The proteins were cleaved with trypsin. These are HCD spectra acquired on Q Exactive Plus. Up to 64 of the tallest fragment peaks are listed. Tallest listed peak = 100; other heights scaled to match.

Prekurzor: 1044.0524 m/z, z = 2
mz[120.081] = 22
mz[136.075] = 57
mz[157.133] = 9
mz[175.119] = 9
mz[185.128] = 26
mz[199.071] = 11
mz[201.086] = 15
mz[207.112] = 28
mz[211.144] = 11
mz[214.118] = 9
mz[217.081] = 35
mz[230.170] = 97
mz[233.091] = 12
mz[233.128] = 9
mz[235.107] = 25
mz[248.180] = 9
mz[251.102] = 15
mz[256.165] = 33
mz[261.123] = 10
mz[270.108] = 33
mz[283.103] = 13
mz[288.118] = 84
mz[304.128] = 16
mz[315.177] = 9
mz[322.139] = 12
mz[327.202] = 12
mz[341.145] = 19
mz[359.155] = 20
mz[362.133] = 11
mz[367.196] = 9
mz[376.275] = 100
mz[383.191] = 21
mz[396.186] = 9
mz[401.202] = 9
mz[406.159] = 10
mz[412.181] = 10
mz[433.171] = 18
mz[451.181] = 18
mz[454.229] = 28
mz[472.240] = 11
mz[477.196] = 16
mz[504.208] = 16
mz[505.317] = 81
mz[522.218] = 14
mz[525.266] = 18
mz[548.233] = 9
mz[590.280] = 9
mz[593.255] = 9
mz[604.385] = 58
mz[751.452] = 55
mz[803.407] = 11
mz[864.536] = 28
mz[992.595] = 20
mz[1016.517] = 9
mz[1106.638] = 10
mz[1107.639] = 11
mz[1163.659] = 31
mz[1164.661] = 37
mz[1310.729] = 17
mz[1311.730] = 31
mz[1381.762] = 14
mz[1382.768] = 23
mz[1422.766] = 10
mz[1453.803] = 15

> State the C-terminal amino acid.
The residue is lysine (K).

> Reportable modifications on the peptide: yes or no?
Modified: yes (a TMT 6/10/11-plex tag on K18).

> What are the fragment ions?
376.275 -> y1+ +K[TMT6plex]; 505.317 -> y2+ +E; 604.385 -> y3+ +V; 751.452 -> y4+ +F; 864.536 -> y5+ +L; 992.595 -> y7+ +GA; 1106.638 -> y8+ +N; 1163.659 -> y9+ +G; 1310.729 -> y10+ +F; 1381.762 -> y11+ +A; 235.107 -> b2+ +AY; 322.139 -> b3+ +S; 451.181 -> b4+ +E; 522.218 -> b5+ +A; 304.128 -> b3-H2O+; 433.171 -> b4-H2O+; 504.208 -> b5-H2O+; 207.112 -> a2+; 157.133 -> AL-CO internal; 185.128 -> AL internal; 199.071 -> SE-H2O internal; 201.086 -> EA internal; 217.081 -> SE internal; 233.091 -> YS-H2O internal; 251.102 -> YS internal; 256.165 -> ALA internal; 270.108 -> SEA-H2O internal; 288.118 -> SEA internal; 327.202 -> ALAA internal; 401.202 -> SEAL internal; 120.081 -> imm. F; 136.075 -> imm. Y; 230.170 -> intact tag; 1107.639 -> y8+ iso1; 1164.661 -> y9+ iso1; 1382.768 -> y11+ iso1

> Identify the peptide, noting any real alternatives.
AYSEALAAFGNGALFVEK[TMT6plex] (confidence 0.99)

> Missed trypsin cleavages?
Count: 0.

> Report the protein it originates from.
Pyruvate carboxylase, mitochondrial (Pc, Q05920), residues 220 to 237; the same sequence is also encoded elsewhere (other genes: 1).

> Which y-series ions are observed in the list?
y1, y2, y3, y4, y5, y7, y8, y9, y10 and y11.